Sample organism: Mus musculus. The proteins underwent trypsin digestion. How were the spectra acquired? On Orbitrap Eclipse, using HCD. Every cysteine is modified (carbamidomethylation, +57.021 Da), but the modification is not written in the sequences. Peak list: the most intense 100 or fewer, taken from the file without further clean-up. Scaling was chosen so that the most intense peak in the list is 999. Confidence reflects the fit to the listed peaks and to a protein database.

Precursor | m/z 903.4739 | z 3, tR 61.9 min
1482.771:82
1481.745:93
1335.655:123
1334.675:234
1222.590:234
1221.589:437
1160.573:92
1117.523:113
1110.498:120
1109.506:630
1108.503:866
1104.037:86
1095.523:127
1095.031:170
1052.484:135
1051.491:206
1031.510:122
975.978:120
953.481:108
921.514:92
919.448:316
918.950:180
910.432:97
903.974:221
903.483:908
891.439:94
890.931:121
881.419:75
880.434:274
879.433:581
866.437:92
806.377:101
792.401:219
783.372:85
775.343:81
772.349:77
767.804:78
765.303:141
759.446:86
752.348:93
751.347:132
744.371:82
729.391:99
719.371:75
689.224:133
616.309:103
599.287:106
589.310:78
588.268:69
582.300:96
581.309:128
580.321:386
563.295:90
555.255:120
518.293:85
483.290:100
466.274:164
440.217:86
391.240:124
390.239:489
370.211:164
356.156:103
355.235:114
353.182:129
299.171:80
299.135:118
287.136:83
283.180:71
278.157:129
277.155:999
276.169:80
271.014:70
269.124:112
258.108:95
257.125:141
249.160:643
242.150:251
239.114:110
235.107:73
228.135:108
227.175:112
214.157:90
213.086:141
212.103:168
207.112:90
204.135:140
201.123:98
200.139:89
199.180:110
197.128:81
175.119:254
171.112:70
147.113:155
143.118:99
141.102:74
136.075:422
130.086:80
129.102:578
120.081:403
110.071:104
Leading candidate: LYLLQQIGPNSFLIGGDSPDNKYR
Chance of being right: 0.99
Mods: none
Molecular formula: C123H190N32O37
Precursor mass error: +1.1 ppm
Explained intensity: 63%
Cleavages seen: 14 of 23
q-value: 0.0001
Protein: Mitogen-activated protein kinase kinase kinase 1 (Map3k1, P53349)
Location: 311-334
Species: Mus musculus
Observed mass: 2707.400 Da
Order not shown by the fragments: L1-Y2, L4-Q6, G8-S11, G16-D17, P19-D20, K22-Y23
What each peak is: 175.119 is y1; 466.274 is y3; 580.321 is y4; 792.401 is y6; 879.433 is y7; 440.217 is y7++; 1051.491 is y9; 1108.503 is y10; 1221.589 is y11; 1334.675 is y12; 1481.745 is y13; 918.950 is y17++; 277.155 is b2; 390.239 is b3; 759.446 is b6; 563.295 is y4-NH3; 910.432 is y17-NH3++; 1095.031 is y20-NH3++; 249.160 is a2; 143.118 is int IG-CO; 171.112 is int IG; 199.180 is int LL-CO; 207.112 is int SF-CO; 212.103 is int PN; 213.086 is int PD; 214.157 is int LQ-CO; 227.175 is int LL; 228.135 is int IGG; 235.107 is int SF; 242.150 is int LQ; 257.125 is int QQ; 269.124 is int GPN; 299.135 is int PNS; 299.171 is int QIG; 355.235 is int LLQ; 356.156 is int GPNS; 370.211 is int LQQ; 483.290 is int LLQQ; 120.081 is imm(F); 136.075 is imm(Y); 278.157 is b2 M+1; 391.240 is b3 M+1; 880.434 is y7 M+1; 919.448 is y17++ M+1; 1095.523 is y20-NH3++ M+1; 1109.506 is y10 M+1; 1222.590 is y11 M+1